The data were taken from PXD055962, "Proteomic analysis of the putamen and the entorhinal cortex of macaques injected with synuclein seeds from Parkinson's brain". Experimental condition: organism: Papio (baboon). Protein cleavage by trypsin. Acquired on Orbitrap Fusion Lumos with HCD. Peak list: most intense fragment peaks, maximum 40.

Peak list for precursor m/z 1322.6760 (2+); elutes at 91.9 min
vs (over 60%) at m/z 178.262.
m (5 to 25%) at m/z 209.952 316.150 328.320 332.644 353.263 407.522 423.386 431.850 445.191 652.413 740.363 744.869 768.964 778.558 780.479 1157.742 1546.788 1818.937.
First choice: SEVEIPATVTAFVFEEDGAPVPALR
Estimated confidence: toss-up, 60%
Measured neutral mass: 2643.337 Da
Matched peaks: 316.150 -> b3; 445.191 -> b4; 652.413 -> y6; 780.479 -> y8; 1546.788 -> y14